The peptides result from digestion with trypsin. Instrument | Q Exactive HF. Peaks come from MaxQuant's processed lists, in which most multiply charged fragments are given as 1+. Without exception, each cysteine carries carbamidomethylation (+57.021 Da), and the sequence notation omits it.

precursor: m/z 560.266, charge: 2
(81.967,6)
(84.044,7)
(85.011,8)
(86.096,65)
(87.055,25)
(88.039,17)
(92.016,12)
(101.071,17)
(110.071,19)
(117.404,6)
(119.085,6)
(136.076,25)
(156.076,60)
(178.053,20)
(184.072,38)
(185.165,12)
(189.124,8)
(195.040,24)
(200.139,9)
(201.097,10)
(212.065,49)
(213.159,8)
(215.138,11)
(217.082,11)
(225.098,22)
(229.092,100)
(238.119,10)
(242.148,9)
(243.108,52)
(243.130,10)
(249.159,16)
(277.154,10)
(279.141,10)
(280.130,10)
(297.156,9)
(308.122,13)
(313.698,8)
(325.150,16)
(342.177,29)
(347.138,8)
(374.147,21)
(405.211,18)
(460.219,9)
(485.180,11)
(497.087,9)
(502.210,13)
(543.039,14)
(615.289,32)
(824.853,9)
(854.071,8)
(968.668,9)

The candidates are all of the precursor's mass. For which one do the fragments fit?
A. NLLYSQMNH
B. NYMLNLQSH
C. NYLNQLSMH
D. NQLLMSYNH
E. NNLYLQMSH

E, i.e. NNLYLQMSH. The counts of b and y ions that match are 1 for A, 2 for B, 3 for C, 2 for D and 7 for E.

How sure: almost certain, 99%
Fragment ions: {"84.044": "imm(Q-NH3)", "86.096": "imm(L/I)", "87.055": "a1", "101.071": "imm(Q)", "110.071": "imm(H)", "136.076": "imm(Y)", "156.076": "y1", "201.097": "a2", "212.065": "b2-NH3", "225.098": "y2-H2O", "229.092": "b2", "242.148": "internal LQ", "243.108": "y2", "249.159": "internal LY-CO", "277.154": "internal LY", "325.150": "b3-NH3", "342.177": "b3", "347.138": "internal QMS", "374.147": "y3", "405.211": "internal YLQ", "460.219": "internal LQMS", "485.180": "y4-NH3", "502.210": "y4", "615.289": "y5"}